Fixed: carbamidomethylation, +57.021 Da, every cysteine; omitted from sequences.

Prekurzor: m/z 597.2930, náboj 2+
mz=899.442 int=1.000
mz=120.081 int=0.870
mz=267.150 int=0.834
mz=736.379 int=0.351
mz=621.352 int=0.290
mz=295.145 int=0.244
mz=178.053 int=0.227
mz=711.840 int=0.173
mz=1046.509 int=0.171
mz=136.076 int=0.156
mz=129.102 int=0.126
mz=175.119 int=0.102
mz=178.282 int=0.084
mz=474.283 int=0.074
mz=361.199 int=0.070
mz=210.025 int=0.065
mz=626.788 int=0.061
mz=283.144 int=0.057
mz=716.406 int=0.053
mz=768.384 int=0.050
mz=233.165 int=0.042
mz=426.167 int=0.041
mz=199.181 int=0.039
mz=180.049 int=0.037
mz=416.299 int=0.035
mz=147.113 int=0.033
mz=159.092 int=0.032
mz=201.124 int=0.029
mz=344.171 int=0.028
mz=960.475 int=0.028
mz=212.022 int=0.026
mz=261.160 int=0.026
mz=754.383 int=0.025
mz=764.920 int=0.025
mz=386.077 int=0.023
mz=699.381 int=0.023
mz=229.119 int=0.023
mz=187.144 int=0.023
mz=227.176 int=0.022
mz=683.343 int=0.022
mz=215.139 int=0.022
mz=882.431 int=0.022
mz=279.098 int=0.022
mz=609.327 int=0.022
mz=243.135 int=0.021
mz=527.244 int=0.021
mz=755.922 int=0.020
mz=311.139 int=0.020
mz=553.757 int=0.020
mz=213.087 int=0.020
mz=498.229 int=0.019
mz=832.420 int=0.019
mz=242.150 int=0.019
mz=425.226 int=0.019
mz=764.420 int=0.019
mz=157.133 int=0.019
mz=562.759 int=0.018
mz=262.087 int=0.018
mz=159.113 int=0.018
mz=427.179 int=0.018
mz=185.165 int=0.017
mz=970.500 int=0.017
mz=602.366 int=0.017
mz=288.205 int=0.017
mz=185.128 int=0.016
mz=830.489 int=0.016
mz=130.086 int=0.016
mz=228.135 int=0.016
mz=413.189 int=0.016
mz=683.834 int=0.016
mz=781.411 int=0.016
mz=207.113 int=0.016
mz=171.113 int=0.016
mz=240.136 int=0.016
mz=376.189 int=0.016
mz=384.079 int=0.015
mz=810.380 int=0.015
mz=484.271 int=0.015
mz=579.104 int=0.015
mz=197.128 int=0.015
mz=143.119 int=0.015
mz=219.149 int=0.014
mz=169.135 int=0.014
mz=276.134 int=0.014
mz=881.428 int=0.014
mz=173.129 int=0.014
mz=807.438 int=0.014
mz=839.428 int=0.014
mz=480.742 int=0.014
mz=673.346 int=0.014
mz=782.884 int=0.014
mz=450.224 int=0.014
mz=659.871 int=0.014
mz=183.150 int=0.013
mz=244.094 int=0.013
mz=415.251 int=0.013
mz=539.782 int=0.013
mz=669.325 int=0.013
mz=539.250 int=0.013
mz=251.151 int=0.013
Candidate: FFYDFLWR [secure]
Monoisotopic mass: 1192.5706 Da; Error: +0.7 ppm; Bonds covered: 7 of 7; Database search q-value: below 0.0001; From protein: Testicular spindle-associated protein SHCBP1L (Shcbp1l, Q3TTP0); Precursor neutral mass: 1192.571 Da; Residues the ladder does not order: none
Matched peaks: y1+ (175.12), y2+ (361.20), y3+ (474.28), y4+ (621.35), y5+ (736.38), y6+ (899.44), y6++ (450.22), y7+ (1046.51), b2+ (295.15), y2-NH3+ (344.17), y6-H2O+ (881.43), a2+ (267.15), FL-CO internal (233.17), FL internal (261.16), YD internal (279.10), FY-CO internal (283.14), FY internal (311.14), DFL internal (376.19), FYD internal (426.17), YDFL internal (539.25), immonium F (120.08), immonium Y (136.08), immonium W (159.09)

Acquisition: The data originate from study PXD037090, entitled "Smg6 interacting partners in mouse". Sampled organism(s): Mus musculus. Peptides were produced with trypsin as the protease. Peptides were fragmented with HCD and the spectra were recorded on LTQ Orbitrap Elite.